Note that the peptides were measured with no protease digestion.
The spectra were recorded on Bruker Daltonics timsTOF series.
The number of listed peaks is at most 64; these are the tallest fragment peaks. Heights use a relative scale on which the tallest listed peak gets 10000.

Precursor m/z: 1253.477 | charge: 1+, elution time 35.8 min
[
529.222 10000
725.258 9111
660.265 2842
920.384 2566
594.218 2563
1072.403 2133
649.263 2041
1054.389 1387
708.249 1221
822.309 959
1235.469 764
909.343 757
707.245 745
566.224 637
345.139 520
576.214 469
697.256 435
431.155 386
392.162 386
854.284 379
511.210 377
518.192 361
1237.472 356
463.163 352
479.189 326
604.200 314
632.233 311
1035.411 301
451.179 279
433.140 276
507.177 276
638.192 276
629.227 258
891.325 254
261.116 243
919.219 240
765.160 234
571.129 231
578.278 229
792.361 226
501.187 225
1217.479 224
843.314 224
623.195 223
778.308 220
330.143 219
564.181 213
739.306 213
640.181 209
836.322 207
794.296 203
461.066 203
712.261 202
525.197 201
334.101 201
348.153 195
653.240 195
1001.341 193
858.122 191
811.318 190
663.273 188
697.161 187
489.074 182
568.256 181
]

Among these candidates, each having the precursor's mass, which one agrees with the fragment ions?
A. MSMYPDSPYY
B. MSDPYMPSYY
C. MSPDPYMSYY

B, which is MSDPYMPSYY.

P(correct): 99%
Peaks accounted for: y4 = 529.222 | b6 = 725.258 | y5 = 660.265 | y7 = 920.384 | b5 = 594.218 | b9 = 1072.403 | b9-H2O = 1054.389 | b7 = 822.309 | parent-H2O = 1235.469 | b8 = 909.343 | b6-H2O = 707.245 | a5 = 566.224 | y2 = 345.139 | b5-H2O = 576.214 | a6 = 697.256 | b4 = 431.155 | PYM internal = 392.162 | y4-H2O = 511.210 | YMPS internal = 479.189 | y8 = 1035.411 | b8-H2O = 891.325 | PSY-H2O internal = 330.143 | PYMPSY internal = 739.306 | b3 = 334.101 | PSY internal = 348.153